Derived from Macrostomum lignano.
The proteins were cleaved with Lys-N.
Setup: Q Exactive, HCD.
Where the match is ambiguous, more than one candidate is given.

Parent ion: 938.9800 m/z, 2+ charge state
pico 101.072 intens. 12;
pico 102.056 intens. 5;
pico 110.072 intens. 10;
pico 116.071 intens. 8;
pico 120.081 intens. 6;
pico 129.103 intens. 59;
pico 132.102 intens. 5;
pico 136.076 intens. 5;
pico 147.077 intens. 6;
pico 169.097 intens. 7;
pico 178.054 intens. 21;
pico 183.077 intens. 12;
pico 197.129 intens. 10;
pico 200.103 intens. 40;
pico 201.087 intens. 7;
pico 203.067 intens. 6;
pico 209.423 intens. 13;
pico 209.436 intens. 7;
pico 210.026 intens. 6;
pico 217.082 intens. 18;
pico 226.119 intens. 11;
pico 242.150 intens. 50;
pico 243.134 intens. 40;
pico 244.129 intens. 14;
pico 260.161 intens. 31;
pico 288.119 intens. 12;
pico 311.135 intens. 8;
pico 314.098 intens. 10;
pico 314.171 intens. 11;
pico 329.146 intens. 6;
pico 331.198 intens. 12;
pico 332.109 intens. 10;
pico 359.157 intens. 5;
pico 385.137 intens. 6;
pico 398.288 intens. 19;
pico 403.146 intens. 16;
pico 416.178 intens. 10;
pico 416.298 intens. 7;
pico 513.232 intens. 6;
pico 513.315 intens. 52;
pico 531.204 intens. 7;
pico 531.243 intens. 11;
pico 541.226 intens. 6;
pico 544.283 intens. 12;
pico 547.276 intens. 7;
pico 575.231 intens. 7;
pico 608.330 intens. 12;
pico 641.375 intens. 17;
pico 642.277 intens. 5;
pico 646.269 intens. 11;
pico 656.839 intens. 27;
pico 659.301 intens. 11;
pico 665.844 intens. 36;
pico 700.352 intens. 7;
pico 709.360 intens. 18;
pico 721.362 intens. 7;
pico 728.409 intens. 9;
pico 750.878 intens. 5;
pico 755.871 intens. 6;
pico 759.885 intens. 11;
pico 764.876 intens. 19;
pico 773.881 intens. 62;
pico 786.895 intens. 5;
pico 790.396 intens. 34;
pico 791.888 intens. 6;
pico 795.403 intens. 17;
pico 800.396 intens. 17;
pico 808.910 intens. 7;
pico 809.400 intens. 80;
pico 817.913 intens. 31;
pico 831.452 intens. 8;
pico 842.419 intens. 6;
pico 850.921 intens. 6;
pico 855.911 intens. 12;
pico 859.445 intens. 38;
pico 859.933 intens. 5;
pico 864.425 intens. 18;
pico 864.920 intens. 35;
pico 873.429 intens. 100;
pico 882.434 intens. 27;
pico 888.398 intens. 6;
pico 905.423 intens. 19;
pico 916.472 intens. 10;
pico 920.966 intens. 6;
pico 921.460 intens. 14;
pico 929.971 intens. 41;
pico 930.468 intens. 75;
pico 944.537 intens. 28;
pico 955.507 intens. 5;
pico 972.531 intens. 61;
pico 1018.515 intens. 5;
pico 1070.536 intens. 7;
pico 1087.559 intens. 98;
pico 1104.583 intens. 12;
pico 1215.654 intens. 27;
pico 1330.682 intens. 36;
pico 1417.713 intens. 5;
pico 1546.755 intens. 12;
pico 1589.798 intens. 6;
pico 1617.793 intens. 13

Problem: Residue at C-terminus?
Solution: That is leucine or isoleucine (L/I).

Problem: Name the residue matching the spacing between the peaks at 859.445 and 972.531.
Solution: It works out to 113.086, which fits leucine or isoleucine (L/I) (residue mass 113.084).

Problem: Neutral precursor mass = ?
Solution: Subtract 1.00728 from the m/z and multiply the result by 2: 1875.945 Da.

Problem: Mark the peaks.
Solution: 132.102 -> y1 | 260.161 -> y2 | 331.198 -> y3 | 547.276 -> y5 | 790.396 -> y7 | 905.423 -> y8 | 1018.515 -> y9 | 398.288 -> b3 | 513.315 -> b4 | 641.375 -> b5 | 728.409 -> b6 | 859.445 -> b7 | 972.531 -> b8 | 1087.559 -> b9 | 544.283 -> b9 2+ | 1215.654 -> b10 | 608.330 -> b10 2+ | 1330.682 -> b11 | 665.844 -> b11 2+ | 1417.713 -> b12 | 709.360 -> b12 2+ | 1546.755 -> b13 | 773.881 -> b13 2+ | 1617.793 -> b14 | 809.400 -> b14 2+ | 873.429 -> b15 2+ | 242.150 -> y2-H2O | 243.134 -> y2-NH3 | 314.171 -> y3-NH3 | 888.398 -> y8-NH3 | 842.419 -> b7-NH3 | 955.507 -> b8-NH3 | 1070.536 -> b9-NH3 | 656.839 -> b11-H2O 2+ | 700.352 -> b12-H2O 2+ | 764.876 -> b13-H2O 2+ | 800.396 -> b14-H2O 2+ | 864.425 -> b15-H2O 2+ | 864.920 -> b15-NH3 2+ | 831.452 -> a7 | 944.537 -> a8 | 1589.798 -> a14 | 929.971 -> precursor-H2O 2+ | 930.468 -> precursor-NH3 2+ | 183.077 -> internal-EA-H2O | 200.103 -> internal-AQ | 201.087 -> internal-EA | 203.067 -> internal-DS | 217.082 -> internal-SE | 244.129 -> internal-DK | 288.119 -> internal-SEA | 311.135 -> internal-EAQ-H2O | 314.098 -> internal-DSE-H2O | 329.146 -> internal-EAQ | 332.109 -> internal-DSE | 359.157 -> internal-DKD | 403.146 -> internal-DSEA | 416.178 -> internal-SEAQ | 101.072 -> imm Q | 102.056 -> imm E

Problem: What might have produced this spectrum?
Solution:
#1 KIRDQSMIDKDSEAQL: very strong

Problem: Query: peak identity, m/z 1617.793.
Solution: m/z 1617.793 is labelled b14, which refers to the first 14 residues (KIRDQSMIDKDSEA), charge 1+.

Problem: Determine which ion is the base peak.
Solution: m/z 873.429 = b15 2+; the first 15 residues (KIRDQSMIDKDSEAQ), charge 2+.